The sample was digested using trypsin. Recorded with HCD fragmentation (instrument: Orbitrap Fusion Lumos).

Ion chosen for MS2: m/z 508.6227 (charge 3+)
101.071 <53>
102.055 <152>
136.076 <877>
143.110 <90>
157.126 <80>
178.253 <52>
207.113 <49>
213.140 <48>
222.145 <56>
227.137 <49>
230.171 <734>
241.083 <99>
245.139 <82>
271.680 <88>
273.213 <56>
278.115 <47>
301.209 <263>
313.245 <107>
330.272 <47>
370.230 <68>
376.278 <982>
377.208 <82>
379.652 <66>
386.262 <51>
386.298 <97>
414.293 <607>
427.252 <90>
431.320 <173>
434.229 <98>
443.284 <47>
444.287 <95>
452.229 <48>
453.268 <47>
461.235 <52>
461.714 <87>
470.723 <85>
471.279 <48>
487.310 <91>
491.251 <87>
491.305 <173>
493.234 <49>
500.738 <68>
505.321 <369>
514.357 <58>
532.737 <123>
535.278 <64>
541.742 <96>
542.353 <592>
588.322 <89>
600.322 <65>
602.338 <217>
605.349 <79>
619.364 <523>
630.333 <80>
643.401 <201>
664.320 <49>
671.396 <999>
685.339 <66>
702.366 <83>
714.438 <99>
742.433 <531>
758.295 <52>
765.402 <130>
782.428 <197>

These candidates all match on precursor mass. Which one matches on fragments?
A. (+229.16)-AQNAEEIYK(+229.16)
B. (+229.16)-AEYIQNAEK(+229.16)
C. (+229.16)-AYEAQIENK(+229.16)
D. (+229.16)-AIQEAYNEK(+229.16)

D. Tally of matched b and y ions: 2 for A, 3 for B, 3 for C and 9 for D.

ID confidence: 99%
Matched peaks: 101.071 = immonium Q, 102.055 = immonium E, 136.076 = immonium Y, 230.171 = intact tag, 273.213 = a1+, 278.115 = internal YN, 301.209 = b1+, 376.278 = y1+, 386.298 = a2+, 414.293 = b2+, 487.310 = y2-H2O+, 505.321 = y2+, 514.357 = a3+, 542.353 = b3+, 602.338 = y3-NH3+, 619.364 = y3+, 643.401 = a4+, 671.396 = b4+, 714.438 = a5+, 742.433 = b5+, 765.402 = y4-NH3+, 782.428 = y4+